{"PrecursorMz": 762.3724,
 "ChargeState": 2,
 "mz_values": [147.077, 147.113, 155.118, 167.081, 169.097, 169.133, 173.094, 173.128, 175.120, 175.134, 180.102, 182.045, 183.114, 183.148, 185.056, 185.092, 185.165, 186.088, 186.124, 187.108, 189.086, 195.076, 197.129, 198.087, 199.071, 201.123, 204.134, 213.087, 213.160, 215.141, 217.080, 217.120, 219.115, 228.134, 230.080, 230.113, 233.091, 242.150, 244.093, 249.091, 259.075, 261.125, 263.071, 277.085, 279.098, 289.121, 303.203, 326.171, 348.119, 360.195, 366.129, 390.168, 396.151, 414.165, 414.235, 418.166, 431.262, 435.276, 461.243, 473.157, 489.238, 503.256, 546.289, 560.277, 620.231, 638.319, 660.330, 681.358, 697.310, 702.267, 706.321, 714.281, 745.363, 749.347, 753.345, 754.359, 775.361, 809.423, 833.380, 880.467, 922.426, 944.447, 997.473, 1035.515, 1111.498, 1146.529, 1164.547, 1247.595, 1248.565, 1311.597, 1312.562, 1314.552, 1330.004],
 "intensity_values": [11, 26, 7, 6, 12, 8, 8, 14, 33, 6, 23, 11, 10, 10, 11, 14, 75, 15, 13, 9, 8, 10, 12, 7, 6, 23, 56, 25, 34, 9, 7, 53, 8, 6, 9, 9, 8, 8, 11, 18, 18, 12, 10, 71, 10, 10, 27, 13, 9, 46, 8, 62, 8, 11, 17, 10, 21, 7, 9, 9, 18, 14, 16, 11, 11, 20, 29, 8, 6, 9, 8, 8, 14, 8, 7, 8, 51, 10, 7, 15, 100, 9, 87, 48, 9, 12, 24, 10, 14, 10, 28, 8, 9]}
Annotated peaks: 147.11 -> y(1), 204.13 -> y(2), 303.20 -> y(3), 431.26 -> y(4), 546.29 -> y(5), 660.33 -> y(6), 775.36 -> y(7), 922.43 -> y(8), 1035.52 -> y(9), 1164.55 -> y(10), 1311.60 -> y(11), 213.16 -> b(2), 360.20 -> b(3), 489.24 -> b(4), 186.12 -> y(2)-H2O, 187.11 -> y(2)-NH3, 414.24 -> y(4)-NH3, 1247.60 -> y(11)-CH4SO, 185.17 -> a(2), 461.24 -> a(4), 390.17 -> internal IM(ox)E, 503.26 -> internal IM(ox)EL
Proposed peptides:
- VIM(ox)ELFDNDQVGK, probability 99%
Molecular formula: C66H106N16O23S
Error: -2.3 ppm
Cleavages seen: 11 of 12
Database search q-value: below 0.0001
Order taken from the database: V1-I2

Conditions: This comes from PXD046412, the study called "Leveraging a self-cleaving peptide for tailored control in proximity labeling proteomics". The sample was prepared from Homo sapiens. Sample details: material: cells; extract: streptavidin pull-down of biotinylated proteins. The proteins had been digested by trypsin. Spectra were acquired on Q Exactive HF. Fragment peaks have been charge-reduced to 1+ wherever their charge could be determined.